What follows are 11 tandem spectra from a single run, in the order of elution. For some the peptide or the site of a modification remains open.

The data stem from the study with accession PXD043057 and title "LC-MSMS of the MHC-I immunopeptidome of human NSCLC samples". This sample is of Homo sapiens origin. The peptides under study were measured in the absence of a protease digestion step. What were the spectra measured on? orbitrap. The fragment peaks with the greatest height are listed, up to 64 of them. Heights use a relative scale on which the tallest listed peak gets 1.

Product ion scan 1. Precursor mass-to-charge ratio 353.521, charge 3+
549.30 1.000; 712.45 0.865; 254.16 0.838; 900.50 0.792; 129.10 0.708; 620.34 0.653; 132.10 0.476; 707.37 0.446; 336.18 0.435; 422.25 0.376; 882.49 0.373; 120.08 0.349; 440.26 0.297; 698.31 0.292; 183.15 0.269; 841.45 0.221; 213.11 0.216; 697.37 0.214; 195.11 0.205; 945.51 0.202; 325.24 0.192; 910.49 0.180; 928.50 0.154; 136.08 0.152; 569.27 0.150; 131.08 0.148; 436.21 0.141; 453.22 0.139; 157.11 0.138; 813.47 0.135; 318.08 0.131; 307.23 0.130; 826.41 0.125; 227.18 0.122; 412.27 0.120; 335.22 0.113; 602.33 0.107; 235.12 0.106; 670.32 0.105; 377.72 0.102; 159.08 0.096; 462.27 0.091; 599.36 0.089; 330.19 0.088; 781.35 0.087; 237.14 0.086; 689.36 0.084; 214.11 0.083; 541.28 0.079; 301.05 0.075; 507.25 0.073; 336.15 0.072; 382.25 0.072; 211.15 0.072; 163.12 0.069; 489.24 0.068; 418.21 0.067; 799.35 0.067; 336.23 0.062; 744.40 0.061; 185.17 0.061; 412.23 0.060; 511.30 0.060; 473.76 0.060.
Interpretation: unidentified
Some peaks fit a peptide that may have been co-isolated: RPVSASRSSL (3+, m/z 353.87): y1 132.10; b2 254.16; b4 440.26; y4 462.27; b5 511.30; y5 549.30; y6 620.34; y7 707.37; b9 928.50

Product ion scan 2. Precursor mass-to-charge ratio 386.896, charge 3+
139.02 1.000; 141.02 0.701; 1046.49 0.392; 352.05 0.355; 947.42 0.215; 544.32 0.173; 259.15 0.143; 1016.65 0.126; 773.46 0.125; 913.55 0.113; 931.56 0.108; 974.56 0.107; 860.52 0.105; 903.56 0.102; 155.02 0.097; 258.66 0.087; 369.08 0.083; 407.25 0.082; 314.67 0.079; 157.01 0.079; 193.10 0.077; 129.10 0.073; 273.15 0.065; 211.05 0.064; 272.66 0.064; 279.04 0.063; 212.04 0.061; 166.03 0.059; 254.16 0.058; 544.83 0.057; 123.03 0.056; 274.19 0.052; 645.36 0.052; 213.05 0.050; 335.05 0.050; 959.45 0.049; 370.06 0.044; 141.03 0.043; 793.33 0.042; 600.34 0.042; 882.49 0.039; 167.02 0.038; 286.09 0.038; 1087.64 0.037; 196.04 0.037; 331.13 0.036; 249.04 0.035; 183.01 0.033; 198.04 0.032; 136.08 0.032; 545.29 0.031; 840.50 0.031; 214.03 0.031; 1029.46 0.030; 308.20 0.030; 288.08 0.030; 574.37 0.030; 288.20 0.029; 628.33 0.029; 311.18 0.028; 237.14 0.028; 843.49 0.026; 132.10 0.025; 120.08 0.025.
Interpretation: no confident match

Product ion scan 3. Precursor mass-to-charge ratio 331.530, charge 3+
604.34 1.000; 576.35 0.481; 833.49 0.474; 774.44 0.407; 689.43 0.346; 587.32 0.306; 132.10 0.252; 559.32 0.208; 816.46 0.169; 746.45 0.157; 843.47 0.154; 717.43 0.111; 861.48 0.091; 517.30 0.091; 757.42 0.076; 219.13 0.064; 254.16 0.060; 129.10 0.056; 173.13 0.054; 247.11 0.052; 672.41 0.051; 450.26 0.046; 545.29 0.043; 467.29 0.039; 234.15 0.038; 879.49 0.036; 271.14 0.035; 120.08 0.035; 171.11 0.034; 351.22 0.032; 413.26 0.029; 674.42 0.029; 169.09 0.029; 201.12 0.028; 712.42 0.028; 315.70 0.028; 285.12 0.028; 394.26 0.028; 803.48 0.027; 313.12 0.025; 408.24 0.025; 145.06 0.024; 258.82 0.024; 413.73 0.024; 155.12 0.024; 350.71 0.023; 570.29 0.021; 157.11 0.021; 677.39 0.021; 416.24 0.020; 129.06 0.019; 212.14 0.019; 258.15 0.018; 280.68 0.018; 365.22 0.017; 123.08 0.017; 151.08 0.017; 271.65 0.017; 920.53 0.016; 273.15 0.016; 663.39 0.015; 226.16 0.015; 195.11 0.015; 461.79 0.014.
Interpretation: RPRGHLGSL
ID confidence: 0.99
Mods: none | Intensity explained: 64% | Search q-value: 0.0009 | Source protein: Telomerase protein component 1 (TEP1, Q99973)
Fragment ions: y1 132.10; internal GS 145.06; internal LG 171.11; y6+++ 195.11; y2-H2O 201.12; y2 219.13; b4++ 234.15; b2 254.16; y3-H2O 258.15; b6-NH3++ 350.71; b4-NH3 450.26; b4 467.29; a5 576.35; b5-NH3 587.32; b5 604.34; a6 689.43; b6 717.43; b7-NH3 757.42; a8 833.49; b8-H2O 843.47; b8 861.48

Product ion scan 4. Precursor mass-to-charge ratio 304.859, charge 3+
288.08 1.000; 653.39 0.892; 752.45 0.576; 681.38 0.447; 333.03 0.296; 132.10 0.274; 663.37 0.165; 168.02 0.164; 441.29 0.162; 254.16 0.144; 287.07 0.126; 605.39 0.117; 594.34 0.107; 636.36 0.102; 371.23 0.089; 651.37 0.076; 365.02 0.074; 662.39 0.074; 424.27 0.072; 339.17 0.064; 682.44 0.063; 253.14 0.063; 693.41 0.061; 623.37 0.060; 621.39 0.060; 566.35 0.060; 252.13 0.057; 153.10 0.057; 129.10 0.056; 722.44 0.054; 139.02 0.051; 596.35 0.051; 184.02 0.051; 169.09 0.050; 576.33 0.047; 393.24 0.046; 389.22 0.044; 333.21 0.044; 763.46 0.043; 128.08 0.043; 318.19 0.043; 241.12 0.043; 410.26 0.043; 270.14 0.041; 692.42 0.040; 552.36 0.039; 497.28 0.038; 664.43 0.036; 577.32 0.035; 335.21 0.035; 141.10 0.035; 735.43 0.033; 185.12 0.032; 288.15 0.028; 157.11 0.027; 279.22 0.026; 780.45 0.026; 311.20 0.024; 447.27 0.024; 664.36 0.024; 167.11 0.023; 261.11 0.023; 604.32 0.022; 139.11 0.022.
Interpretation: RPLGKAASL
ID confidence: 0.90
Mods: none | Intensity explained: 10% | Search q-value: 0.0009 | Source protein: Eukaryotic translation initiation factor 4 gamma 1 (EIF4G1, Q04637)
Fragment ions: y1 132.10; b2 254.16; b4 424.27; b5 552.36; b6-H2O 605.39; b8-H2O 763.46

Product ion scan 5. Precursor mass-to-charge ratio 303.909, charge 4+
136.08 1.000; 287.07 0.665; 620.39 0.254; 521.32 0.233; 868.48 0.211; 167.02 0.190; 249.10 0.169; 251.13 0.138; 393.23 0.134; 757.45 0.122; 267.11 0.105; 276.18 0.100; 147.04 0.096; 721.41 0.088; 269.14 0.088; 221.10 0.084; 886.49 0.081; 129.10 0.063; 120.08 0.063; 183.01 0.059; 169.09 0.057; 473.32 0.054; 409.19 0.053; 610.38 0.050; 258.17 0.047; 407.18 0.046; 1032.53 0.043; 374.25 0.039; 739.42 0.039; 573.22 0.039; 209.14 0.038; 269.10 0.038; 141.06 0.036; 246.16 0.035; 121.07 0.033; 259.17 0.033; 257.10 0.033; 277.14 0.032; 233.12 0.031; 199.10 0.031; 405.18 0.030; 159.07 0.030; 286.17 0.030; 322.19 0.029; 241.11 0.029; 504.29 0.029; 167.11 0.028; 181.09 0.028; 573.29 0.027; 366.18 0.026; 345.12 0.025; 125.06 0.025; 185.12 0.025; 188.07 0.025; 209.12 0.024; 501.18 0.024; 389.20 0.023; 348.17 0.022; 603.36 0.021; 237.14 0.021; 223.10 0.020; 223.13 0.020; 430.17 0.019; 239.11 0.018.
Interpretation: YYEHVKARF
ID confidence: 0.99
Mods: none | Intensity explained: 49% | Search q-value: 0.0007 | Source protein: Melanophilin (MLPH, Q9BV36)
Fragment ions: immonium F 120.08; immonium Y 136.08; internal HV-CO 209.14; internal HV 237.14; internal EH-CO 239.11; internal EH-H2O 249.10; internal EH 267.11; y2 322.19; internal EHV-H2O 348.17; internal EHV 366.18; y3 393.23; internal YEH 430.17; y4-NH3 504.29; y4 521.32; y5-NH3 603.36; y5 620.39; y6 757.45; y7-H2O 868.48; y7 886.49; y8-NH3 1032.53

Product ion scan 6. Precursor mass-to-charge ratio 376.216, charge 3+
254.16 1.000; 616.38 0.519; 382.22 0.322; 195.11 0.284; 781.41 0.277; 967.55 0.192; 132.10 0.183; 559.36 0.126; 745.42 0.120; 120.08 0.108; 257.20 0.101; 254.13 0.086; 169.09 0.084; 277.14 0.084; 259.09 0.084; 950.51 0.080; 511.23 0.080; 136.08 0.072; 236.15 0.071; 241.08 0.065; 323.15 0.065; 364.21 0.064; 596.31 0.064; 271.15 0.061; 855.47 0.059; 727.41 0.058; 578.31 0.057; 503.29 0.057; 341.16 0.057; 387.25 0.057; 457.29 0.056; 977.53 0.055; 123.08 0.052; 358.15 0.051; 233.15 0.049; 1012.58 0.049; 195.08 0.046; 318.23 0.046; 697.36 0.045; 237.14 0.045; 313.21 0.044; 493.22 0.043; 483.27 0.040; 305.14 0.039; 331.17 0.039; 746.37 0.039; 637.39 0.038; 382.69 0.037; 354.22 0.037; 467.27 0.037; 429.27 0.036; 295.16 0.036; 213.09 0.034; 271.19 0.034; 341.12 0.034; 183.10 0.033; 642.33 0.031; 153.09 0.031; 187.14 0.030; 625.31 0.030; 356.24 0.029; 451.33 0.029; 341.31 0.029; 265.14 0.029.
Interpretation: RPQEGGRITL
ID confidence: 0.99
Mods: none | Intensity explained: 54% | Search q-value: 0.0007 | Source protein: Dystonin (DST, Q03001)
Fragment ions: y1 132.10; b3-NH3++ 183.10; y2 233.15; b2-H2O 236.15; b2-NH3 237.14; b2 254.16; internal GGR 271.15; a3 354.22; b3-H2O 364.21; b3 382.22; b7-NH3++ 382.69; y5 559.36; y6 616.38; b6 625.31; y7-H2O 727.41; y7 745.42; b7 781.41; y8-H2O 855.47; b9-H2O 977.53

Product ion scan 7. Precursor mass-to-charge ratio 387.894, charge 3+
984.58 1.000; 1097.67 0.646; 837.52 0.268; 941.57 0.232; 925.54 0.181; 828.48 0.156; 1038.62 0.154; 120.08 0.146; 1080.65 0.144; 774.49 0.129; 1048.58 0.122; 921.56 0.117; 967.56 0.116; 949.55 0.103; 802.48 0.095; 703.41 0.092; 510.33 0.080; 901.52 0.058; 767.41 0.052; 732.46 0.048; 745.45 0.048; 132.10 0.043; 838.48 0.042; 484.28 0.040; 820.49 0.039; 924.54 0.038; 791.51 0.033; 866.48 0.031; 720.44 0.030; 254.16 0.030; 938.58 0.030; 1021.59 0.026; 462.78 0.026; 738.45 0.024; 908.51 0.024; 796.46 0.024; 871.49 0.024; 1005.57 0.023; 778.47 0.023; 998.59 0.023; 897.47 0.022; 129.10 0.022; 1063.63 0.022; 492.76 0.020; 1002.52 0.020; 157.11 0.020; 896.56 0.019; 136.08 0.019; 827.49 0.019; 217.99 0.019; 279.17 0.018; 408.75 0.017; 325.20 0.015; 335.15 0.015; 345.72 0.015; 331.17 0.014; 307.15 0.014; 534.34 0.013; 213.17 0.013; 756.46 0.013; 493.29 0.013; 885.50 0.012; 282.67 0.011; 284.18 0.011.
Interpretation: RPAM[+15.9949]RRVFL
ID confidence: 0.90
Mods: oxidation on M4 | Intensity explained: 14% | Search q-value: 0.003 | Source protein: Sterol regulatory element-binding protein 1 (SREBF1, P36956)
Fragment ions: immonium F 120.08; y1 132.10; b2 254.16; y2 279.17; b3 325.20; y5++ 345.72; y4 534.34; b6-CH4SO 720.44; b6-NH3 767.41; b7-NH3 866.48; y7 908.51; y8-CH4SO 941.57; y8 1005.57

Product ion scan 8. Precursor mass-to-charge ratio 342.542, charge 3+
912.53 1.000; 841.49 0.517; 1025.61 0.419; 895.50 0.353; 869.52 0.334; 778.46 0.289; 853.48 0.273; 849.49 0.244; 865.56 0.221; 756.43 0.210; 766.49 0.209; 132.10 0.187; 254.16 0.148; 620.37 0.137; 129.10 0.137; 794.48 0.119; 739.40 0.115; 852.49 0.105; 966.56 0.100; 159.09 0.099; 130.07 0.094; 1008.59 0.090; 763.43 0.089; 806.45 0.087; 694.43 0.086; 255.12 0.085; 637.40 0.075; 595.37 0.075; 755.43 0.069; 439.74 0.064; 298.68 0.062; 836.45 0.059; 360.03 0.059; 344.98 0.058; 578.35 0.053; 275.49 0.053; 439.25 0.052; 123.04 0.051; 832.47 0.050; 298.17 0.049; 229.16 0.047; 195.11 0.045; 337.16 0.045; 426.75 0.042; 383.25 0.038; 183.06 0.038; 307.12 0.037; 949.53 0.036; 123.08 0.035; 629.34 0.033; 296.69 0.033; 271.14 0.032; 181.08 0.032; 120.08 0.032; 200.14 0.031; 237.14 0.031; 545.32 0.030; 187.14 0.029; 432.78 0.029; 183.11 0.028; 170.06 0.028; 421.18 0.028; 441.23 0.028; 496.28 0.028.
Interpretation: RPARRWAL
ID confidence: 0.90
Mods: none | Intensity explained: 25% | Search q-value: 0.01 | Source protein: TAF6-like RNA polymerase II p300/CBP-associated factor-associated factor 65 kDa subunit 6L (TAF6L, Q9Y6J9)
Fragment ions: y1 132.10; immonium W 159.09; b2-NH3 237.14; b2 254.16; y7-NH3++ 426.75; b7-NH3++ 439.25; y4 545.32; b5-NH3 620.37; b5 637.40; y6-NH3 755.43; b6-NH3 806.45; y7-NH3 852.49; y7 869.52; precursor 1025.61

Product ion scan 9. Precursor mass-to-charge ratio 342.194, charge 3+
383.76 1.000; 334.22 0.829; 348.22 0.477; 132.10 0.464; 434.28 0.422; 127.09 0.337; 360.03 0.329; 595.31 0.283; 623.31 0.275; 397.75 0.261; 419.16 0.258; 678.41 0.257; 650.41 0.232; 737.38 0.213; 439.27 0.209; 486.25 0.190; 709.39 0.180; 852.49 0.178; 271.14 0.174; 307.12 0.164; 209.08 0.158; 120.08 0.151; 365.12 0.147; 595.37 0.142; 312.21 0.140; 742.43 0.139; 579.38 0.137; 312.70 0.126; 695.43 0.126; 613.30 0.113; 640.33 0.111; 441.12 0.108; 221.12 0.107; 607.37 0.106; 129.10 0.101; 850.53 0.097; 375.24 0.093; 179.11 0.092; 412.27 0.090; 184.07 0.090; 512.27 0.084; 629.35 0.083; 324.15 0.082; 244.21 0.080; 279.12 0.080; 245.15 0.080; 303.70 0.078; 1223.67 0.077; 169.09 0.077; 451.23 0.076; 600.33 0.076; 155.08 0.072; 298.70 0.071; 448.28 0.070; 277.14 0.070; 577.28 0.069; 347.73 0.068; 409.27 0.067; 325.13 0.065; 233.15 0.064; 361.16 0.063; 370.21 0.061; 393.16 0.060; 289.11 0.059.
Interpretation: GPQFARHVL
ID confidence: 0.90
Mods: none | Intensity explained: 13% | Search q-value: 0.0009 | Source protein: Protein NYNRIN (NYNRIN, Q9P2P1)
Fragment ions: immonium F 120.08; a2 127.09; y1 132.10; b2 155.08; y5 595.37; b6-NH3 640.33; y6 742.43

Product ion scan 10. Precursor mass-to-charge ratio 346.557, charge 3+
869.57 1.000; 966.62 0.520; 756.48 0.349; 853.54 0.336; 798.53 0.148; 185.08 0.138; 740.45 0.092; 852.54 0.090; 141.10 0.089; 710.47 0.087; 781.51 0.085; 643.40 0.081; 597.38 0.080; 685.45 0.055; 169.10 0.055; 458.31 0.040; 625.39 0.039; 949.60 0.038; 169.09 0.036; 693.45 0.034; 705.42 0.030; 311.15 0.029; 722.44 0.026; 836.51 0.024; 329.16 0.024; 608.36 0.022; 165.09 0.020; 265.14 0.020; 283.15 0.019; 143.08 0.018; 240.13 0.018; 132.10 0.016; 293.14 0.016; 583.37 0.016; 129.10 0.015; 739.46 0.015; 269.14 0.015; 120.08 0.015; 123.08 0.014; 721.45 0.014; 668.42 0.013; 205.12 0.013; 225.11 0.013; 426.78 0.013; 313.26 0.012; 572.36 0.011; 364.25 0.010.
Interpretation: APAALRGRLL
ID confidence: 0.99
Mods: none | Intensity explained: 60% | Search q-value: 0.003 | Source protein: Exosome complex component MTR3 (EXOSC6, Q5RKV6)
Fragment ions: y1 132.10; a2 141.10; internal AA 143.08; b2 169.10; b3 240.13; y6++ 364.25; y8-NH3++ 426.78; y4 458.31; y5-NH3 597.38; y6-NH3 710.47; y7-NH3 781.51; y7 798.53; y8-NH3 852.54; y8 869.57; y9-NH3 949.60; y9 966.62

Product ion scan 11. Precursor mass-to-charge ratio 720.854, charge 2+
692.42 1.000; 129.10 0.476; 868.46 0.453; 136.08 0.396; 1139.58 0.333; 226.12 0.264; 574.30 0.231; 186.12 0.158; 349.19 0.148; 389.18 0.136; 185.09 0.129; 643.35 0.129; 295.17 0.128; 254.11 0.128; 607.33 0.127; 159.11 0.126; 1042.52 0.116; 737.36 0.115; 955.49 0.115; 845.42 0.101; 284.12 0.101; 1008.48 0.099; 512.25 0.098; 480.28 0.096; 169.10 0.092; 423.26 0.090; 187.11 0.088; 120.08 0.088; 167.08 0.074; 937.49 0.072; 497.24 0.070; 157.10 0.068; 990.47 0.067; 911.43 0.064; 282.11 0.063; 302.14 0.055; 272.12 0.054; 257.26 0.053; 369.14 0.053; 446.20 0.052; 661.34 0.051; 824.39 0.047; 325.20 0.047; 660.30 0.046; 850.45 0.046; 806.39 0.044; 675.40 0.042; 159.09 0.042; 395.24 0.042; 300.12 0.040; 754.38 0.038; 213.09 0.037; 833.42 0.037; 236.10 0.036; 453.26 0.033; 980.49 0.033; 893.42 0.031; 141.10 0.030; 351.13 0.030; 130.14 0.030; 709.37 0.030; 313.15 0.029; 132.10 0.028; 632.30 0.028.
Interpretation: VSDPSSPQYGKYL
ID confidence: 0.99
Mods: none | Intensity explained: 51% | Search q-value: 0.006 | Source protein: Tripeptidyl-peptidase 1 (TPP1, O14773)
Fragment ions: y1 132.10; immonium Y 136.08; a2 159.11; b2-H2O 169.10; b2 187.11; internal PSS-H2O 254.11; internal PSS 272.12; internal SDP-H2O 282.11; b3-H2O 284.12; y2 295.17; internal SDP 300.12; b3 302.14; internal SPQ 313.15; internal YGK 349.19; internal PQY 389.18; y3 423.26; internal PQYG 446.20; y4 480.28; internal PSSPQ 497.24; internal YGKY 512.25; internal PQYGK 574.30; y5 643.35; internal PSSPQY 660.30; internal PQYGKY 737.36; y6-NH3 754.38; y7 868.46; y8-H2O 937.49; y8 955.49; y9 1042.52; y10 1139.58